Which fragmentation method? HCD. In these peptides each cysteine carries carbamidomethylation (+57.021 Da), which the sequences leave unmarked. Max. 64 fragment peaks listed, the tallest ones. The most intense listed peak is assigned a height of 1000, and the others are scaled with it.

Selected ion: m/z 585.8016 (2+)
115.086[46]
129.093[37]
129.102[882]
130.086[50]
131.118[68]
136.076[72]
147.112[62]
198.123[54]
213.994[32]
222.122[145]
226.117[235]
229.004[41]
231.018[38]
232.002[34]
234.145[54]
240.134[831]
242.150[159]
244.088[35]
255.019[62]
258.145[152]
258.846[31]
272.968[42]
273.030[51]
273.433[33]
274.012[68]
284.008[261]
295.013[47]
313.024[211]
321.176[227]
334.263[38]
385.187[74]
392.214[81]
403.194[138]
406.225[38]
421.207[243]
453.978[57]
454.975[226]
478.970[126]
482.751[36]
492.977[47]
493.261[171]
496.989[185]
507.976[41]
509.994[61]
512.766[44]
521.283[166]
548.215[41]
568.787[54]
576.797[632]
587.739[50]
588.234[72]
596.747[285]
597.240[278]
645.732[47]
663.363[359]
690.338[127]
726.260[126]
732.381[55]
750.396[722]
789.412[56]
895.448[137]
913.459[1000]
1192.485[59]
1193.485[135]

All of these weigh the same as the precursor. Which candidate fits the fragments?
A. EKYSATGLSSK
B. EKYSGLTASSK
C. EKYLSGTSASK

B: EKYSGLTASSK.

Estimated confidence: very high
Explained peaks:
  129.102 y1-18
  130.086 y1-17
  136.076 immonium Y
  147.112 y1
  234.145 y2
  240.134 b2-18
  258.145 b2
  321.176 y3
  392.214 y4
  403.194 b3-18
  421.207 b3
  493.261 y5
  512.766 y10-17^2+
  521.283 y10^2+
  576.797 prec-18^2+
  663.363 y7
  732.381 y8-18
  750.396 y8
  895.448 y9-18
  913.459 y9